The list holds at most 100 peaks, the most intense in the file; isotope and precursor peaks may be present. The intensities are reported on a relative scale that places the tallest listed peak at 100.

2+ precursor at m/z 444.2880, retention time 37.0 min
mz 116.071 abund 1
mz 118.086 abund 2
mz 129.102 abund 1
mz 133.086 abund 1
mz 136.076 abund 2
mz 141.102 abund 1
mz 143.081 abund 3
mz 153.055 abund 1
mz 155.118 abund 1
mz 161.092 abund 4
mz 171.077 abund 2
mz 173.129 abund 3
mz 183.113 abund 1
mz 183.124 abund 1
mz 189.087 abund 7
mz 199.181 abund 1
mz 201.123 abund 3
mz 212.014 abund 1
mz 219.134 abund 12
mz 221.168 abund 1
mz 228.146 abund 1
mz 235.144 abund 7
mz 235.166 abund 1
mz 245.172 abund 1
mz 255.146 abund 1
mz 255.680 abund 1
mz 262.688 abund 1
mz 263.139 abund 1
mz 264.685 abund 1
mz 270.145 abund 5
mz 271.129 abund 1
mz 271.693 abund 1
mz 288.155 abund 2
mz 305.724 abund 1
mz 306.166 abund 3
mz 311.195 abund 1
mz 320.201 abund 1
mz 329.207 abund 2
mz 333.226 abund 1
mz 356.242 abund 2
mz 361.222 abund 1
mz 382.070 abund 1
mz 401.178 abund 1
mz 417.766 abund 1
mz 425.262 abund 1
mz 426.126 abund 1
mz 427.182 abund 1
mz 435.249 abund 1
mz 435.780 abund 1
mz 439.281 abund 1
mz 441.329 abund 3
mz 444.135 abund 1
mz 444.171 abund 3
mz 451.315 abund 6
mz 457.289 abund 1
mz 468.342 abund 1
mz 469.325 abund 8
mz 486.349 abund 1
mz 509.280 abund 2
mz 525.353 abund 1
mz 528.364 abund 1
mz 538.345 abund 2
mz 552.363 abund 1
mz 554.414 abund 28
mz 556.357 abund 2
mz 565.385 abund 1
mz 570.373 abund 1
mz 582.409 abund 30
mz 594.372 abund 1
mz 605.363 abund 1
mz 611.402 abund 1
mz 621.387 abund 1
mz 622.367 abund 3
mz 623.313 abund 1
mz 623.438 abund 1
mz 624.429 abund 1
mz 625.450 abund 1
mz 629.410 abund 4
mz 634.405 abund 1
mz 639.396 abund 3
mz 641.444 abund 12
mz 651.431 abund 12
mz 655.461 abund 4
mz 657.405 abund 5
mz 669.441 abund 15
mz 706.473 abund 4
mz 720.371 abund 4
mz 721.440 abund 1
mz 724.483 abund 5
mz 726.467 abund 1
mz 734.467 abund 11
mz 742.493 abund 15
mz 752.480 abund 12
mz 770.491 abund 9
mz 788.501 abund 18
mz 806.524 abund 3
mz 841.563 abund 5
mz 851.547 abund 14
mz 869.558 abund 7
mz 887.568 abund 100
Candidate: RAKLISTV
Confidence: 99%
PTMs: none
Molecular formula: C39H74N12O11
Theoretical neutral mass: 886.5600 Da
Matched intensity: 61%
Backbone bonds with an ion: 6 of 7
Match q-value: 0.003
From protein: RRP15-like protein (RRP15, Q9Y3B9)
Protein positions: 198-205
Taxon: Homo sapiens
Neutral mass: 886.561 Da
Order not fixed by the main ion series: R1-A2
Peak identities:
y1: 118.086
y2: 219.134
y3: 306.166
b2: 228.146
b3: 356.242
b4: 469.325
b4^2: 235.166
b5: 582.409
b6: 669.441
b7: 770.491
y2-18: 201.123
y3-18: 288.155
b4-18: 451.315
b5-17: 565.385
b6-18: 651.431
b7-18: 752.480
a4: 441.329
a5: 554.414
a6: 641.444
a7: 742.493
precursor: 887.568

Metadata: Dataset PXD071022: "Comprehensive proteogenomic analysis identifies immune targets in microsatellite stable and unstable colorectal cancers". The sample is from Homo sapiens. Recorded for this sample: material: primary tumor tissue (large intestine); clinical group: colorectal adenocarcinoma; extract: HLA class I peptides (W6/32 immunoprecipitation). Note that the peptides were measured with no protease digestion. Acquired on Orbitrap Ascend.